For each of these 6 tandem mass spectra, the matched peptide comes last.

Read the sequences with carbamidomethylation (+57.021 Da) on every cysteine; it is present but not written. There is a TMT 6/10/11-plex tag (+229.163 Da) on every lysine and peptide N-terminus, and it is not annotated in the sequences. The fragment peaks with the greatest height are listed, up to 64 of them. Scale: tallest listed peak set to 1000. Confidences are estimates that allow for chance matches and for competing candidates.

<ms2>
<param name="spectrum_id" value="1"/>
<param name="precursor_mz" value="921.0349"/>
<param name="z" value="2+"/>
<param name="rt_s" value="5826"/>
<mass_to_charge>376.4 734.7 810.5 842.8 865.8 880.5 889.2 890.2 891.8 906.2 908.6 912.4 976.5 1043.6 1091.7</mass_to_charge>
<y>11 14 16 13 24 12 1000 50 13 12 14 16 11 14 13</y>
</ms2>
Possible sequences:
#1 FKMPEM[Oxidation]NIK (confidence 90%)
Modifications: oxidation on M6 | Theoretical neutral mass: 1840.0559 Da | Precursor error: -0.4 ppm | Protein match: Neuroblast differentiation-associated protein AHNAK (AHNAK, Q09666)
Annotated peaks: 376.4 (y1), 865.8 (b3), 1091.7 (b5)

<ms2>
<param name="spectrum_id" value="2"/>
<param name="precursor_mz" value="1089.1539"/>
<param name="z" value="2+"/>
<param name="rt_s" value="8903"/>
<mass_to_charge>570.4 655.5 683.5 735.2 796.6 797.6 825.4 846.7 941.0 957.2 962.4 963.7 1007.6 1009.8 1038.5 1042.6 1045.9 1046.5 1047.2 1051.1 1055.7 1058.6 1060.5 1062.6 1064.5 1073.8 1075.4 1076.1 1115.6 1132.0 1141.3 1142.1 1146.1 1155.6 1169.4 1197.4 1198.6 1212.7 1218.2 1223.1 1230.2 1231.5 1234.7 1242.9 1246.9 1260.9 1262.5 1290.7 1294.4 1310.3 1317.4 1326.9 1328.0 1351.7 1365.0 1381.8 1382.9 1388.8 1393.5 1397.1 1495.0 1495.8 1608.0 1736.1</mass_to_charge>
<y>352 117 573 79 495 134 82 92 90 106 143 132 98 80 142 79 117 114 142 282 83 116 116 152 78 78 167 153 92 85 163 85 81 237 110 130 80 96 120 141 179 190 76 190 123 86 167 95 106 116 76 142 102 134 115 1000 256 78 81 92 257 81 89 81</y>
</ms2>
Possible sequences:
#1 VLQIIPESMFTSLLK (confidence 90%)
Modifications: only the fixed ones | Theoretical neutral mass: 2176.2947 Da | Precursor error: -0.7 ppm | Protein match: WASH complex subunit 5 (WASHC5, Q12768) | Location: 626-640
Annotated peaks: 1155.6 (y8), 1381.8 (y10), 1495.0 (y11), 1608.0 (y12), 1736.1 (y13), 570.4 (b3), 683.5 (b4), 796.6 (b5), 655.5 (a4), 797.6 (b5 13C), 1382.9 (y10 13C), 1495.8 (y11 13C)

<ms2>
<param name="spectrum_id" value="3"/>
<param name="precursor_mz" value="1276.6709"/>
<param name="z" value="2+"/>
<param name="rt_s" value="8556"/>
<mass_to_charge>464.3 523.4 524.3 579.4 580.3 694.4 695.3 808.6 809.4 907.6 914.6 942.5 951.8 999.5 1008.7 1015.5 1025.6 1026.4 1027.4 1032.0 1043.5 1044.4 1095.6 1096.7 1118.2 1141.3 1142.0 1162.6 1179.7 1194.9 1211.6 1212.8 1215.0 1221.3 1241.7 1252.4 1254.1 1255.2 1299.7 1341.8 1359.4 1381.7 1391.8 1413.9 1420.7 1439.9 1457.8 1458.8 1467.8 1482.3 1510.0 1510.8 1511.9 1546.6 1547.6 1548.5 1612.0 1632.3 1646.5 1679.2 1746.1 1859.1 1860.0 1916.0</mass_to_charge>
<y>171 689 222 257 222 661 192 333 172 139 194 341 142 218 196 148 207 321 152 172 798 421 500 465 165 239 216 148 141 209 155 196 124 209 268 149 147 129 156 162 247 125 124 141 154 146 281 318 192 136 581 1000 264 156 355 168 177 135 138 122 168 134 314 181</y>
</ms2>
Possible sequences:
#1 YADDTFTPAFVSTVGIDFK (confidence 99%)
Modifications: only the fixed ones | Theoretical neutral mass: 2551.3252 Da | Precursor error: +0.8 ppm | Protein match: Ras-related protein Rab-3B (RAB3B, P20337) | Location: 42-60
Annotated peaks: 523.4 (y2), 808.6 (y5), 907.6 (y6), 1008.7 (y7), 1095.6 (y8), 1194.9 (y9), 1341.8 (y10), 1510.0 (y12), 1859.1 (y15), 464.3 (b2), 579.4 (b3), 694.4 (b4), 942.5 (b6), 1043.5 (b7), 1211.6 (b9), 1457.8 (b11), 1025.6 (b7-H2O), 1439.9 (b11-H2O), 914.6 (a6), 524.3 (y2 13C), 695.3 (b4 13C), 809.4 (y5 13C), 1044.4 (b7 13C), 1458.8 (b11 13C)

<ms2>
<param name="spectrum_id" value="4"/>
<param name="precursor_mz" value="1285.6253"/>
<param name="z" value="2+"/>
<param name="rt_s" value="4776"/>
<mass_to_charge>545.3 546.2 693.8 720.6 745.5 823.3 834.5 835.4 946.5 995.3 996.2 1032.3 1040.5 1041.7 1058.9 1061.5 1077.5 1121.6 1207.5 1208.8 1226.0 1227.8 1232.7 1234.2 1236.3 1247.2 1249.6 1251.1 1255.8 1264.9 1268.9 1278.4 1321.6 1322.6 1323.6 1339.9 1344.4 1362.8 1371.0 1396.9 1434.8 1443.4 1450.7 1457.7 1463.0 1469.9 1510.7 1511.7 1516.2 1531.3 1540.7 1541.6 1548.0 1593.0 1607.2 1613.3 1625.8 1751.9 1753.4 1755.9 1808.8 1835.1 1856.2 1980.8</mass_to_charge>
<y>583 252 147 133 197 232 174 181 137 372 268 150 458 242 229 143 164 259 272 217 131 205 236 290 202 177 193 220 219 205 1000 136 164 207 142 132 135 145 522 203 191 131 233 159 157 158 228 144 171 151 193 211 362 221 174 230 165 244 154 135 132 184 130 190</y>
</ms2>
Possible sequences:
#1 ISDEANSNFNQGTENEQSK (confidence 99%)
Modifications: only the fixed ones | Theoretical neutral mass: 2569.2298 Da | Precursor error: +2.4 ppm | Protein match: Protein ITPRID2 (ITPRID2, P28290) | Location: 379-397
Annotated peaks: 720.6 (y4), 834.5 (y5), 1121.6 (y8), 1249.6 (y9), 1510.7 (y11), 545.3 (b3), 745.5 (b5), 946.5 (b7), 1207.5 (b9), 1321.6 (b10), 1808.8 (y14-NH3), 546.2 (b3 13C), 1511.7 (y11 13C)

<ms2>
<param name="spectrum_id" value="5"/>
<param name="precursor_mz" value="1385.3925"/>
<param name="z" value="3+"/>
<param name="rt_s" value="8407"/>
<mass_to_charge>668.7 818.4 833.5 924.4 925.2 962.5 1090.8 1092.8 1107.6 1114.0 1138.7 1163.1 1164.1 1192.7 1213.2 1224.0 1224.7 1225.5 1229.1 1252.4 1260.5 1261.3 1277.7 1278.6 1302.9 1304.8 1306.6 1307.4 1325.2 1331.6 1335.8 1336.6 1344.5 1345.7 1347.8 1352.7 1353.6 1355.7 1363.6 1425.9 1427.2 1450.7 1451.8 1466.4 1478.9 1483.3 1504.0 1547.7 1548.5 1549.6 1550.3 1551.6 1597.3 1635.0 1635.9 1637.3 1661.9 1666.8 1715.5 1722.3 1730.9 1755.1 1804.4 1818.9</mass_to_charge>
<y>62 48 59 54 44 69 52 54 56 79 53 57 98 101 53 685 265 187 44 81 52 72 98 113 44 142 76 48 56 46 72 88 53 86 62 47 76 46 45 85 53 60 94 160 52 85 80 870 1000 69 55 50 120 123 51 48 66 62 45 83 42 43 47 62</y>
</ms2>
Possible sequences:
#1 RTEGFSVTLDDLAPDTTYLVQVQALTQEGQGAGSK (confidence 90%)
Modifications: only the fixed ones | Theoretical neutral mass: 4153.1585 Da | Precursor error: -0.7 ppm | Protein match: Ephrin type-A receptor 2 (EPHA2, P29317) | Location: 486-520
Annotated peaks: 833.5 (y7), 962.5 (y8), 1304.8 (y11), 1504.0 (y13), 1730.9 (y15), 1352.7 (y24²⁺), 1107.6 (b8), 1335.8 (b10), 668.7 (b10²⁺), 1450.7 (b11), 1635.0 (b13), 1163.1 (b19²⁺), 1425.9 (b24²⁺), 1597.3 (b27²⁺), 1192.7 (a9), 1635.9 (b13 13C)

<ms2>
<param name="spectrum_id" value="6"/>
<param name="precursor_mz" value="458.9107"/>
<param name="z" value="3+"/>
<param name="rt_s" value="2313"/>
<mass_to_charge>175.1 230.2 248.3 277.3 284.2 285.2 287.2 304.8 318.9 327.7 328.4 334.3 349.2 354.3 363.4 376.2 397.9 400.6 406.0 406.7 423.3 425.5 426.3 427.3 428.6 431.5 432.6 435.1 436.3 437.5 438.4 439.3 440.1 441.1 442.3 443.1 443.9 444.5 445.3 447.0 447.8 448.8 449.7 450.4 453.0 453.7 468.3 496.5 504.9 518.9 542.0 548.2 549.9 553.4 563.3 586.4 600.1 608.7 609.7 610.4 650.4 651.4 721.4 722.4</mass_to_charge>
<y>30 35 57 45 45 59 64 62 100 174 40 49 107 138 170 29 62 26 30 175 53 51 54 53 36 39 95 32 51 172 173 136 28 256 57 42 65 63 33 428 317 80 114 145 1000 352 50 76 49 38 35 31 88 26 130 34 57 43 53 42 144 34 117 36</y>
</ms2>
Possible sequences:
#1 EHGTASTLSSR (confidence 99%)
Modifications: only the fixed ones | Theoretical neutral mass: 1373.7102 Da | Precursor error: +0.1 ppm | Protein match: Tyrosine-protein kinase receptor Tie-1 (TIE1, P35590) | Location: 944-954
Annotated peaks: 349.2 (y3), 563.3 (y5), 650.4 (y6), 721.4 (y7), 553.4 (b3), 327.7 (b4²⁺), 363.4 (b5²⁺), 406.7 (b6²⁺), 354.3 (b5-H2O²⁺), 468.3 (a2), 453.0 (prec-H2O³⁺), 651.4 (y6 13C), 722.4 (y7 13C)

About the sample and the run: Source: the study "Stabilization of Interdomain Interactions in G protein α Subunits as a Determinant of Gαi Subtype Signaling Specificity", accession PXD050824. The sample analysed here came from Homo sapiens. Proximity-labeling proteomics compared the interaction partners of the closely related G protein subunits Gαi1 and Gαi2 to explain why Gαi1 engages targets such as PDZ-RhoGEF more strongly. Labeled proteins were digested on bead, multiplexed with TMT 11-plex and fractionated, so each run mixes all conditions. On-bead tryptic digestion of proximity-labeled proteins, TMT 11-plex labeling, high-pH reversed-phase fractionation into eight fractions; nanoLC C18 50 cm, Orbitrap Fusion with multinotch SPS-MS3 quantitation. The proteins underwent trypsin digestion. MS instrument: Orbitrap Fusion | fragmentation: CID. Fragment m/z values are accurate only to about 0.5.